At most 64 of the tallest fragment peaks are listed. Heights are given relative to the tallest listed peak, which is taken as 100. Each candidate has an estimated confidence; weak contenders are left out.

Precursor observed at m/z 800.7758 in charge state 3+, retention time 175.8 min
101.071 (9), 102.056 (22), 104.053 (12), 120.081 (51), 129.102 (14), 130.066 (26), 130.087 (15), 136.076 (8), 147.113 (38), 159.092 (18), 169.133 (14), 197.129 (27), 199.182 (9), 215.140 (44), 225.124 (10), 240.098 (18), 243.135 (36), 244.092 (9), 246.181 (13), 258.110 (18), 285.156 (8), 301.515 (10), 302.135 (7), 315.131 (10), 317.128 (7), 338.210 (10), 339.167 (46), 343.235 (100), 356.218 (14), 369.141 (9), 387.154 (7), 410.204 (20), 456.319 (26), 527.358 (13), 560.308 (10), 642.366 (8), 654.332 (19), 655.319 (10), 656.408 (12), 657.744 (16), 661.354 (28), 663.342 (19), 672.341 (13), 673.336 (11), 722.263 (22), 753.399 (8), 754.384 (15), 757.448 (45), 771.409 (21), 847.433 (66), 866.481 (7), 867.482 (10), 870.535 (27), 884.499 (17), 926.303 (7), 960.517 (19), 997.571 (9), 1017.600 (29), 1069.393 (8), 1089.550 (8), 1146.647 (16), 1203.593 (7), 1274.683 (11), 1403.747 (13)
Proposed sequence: EIIMNAVLIEQEFLTEALPVK
How sure: 99%
PTMs: none
Formula: C110H182N24O33S
Precursor error: +1.4 ppm
Intensity explained: 65%
Bonds covered: 15 of 20
Species: Gallus gallus
Fragment matches:
147.113  y1
246.181  y2
343.235  y3
456.319  y4
527.358  y5
757.448  y7
870.535  y8
1017.600  y9
1146.647  y10
1403.747  y12
243.135  b2
356.218  b3
672.341  b6
771.409  b7
884.499  b8
997.571  b9
129.102  y1-H2O
130.087  y1-NH3
225.124  b2-H2O
338.210  b3-H2O
654.332  b6-H2O
655.319  b6-NH3
753.399  b7-H2O
754.384  b7-NH3
866.481  b8-H2O
102.056  a1
215.140  a2
169.133  PV-CO internal
197.129  PV internal
240.098  EQ-H2O internal
258.110  EQ internal
285.156  NAV internal
302.135  TEA internal
317.128  MNA internal
369.141  EQE-H2O internal
387.154  EQE internal
101.071  Imm-Q
104.053  Imm-M
120.081  Imm-F

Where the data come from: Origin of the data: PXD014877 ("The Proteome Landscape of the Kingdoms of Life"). Experimental condition: organism: Gallus gallus; fraction: high-pH fraction 7. The protease here was trypsin. Mass spectrometer Q Exactive, fragmentation HCD.